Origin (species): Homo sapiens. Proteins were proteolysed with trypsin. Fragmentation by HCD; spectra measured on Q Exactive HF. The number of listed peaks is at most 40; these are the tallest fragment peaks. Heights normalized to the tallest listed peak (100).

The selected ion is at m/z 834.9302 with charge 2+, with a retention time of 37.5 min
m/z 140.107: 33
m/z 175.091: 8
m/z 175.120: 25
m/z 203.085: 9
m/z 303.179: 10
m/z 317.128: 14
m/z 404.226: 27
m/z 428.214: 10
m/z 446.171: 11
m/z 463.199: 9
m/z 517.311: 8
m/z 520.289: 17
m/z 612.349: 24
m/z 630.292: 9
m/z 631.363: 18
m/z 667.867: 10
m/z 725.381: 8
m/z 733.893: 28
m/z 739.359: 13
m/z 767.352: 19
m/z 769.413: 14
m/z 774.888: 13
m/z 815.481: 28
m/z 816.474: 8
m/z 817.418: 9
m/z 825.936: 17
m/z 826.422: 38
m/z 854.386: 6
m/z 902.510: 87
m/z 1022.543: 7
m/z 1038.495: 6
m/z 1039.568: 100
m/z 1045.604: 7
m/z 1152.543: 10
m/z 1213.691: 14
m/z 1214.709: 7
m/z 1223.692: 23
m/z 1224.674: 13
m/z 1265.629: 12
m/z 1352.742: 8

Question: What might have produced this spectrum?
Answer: MANEK(prop)HSK(prop)NITQR, 0.90

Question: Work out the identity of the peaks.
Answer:
175.09  a2
175.12  y1
203.09  b2
303.18  y2
317.13  b3
404.23  y3
428.21  internal NEK(prop)
446.17  b4
517.31  y4
520.29  y8^2
612.35  y9^2
630.29  b5
631.36  y5
667.87  y10-18^2
725.38  y11-17^2
733.89  y11^2
739.36  b12-17^2
767.35  b6
769.41  y12^2
815.48  y6
825.94  precursor-18^2
826.42  precursor-17^2
854.39  b7
902.51  y7
1022.54  y8-17
1038.50  b8
1039.57  y8
1152.54  b9
1223.69  y9
1265.63  b10
1352.74  y10

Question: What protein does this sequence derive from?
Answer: Stress-associated endoplasmic reticulum protein 1 (SERP1, Q9Y6X1), residues 9 to 21 (shared; other genes: 1).

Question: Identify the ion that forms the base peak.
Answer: The ion observed at m/z 1039.568 is y8. It represents the last 8 residues (HSKNITQR), charge 1+.